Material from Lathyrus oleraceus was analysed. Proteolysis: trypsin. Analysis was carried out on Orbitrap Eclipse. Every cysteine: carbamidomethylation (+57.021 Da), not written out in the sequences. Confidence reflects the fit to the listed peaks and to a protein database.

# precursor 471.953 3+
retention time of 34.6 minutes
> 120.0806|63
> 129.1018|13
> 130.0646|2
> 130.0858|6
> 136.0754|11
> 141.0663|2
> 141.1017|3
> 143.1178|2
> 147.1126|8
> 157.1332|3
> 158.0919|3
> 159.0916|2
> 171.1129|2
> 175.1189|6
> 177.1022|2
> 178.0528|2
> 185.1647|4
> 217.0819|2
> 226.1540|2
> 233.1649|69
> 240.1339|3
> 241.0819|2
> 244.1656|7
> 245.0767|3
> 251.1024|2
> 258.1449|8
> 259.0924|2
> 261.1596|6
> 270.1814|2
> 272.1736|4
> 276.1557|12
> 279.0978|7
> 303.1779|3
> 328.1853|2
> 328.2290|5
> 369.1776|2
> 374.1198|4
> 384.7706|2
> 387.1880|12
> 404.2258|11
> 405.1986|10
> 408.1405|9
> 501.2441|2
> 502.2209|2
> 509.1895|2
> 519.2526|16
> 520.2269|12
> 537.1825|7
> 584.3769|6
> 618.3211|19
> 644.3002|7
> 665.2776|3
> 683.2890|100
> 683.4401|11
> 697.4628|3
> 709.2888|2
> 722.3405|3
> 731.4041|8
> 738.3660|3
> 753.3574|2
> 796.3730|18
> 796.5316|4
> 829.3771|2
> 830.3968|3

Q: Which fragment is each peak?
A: y1 +R = 175.12, y3 +AG = 303.18, y4 +T = 404.23, y5 +D = 519.25, y6 +V = 618.32, y7 +I = 731.40, b2(2+) +KK = 129.10, b5 +IDV = 584.38, b6 +V = 683.44, b7 +I = 796.53, y1-17 = 158.09, y5-18 = 501.24, y5-17 = 502.22

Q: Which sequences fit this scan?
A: KKIDVVIVDTAGR
Probability correct: 0.99
Further peaks fit a co-eluting peptide: FIYDEEK (2+), giving y1 = 147.11, b2 = 261.16, y2 = 276.16, y3 = 405.20, y4 = 520.23, y5 = 683.29, y6 = 796.37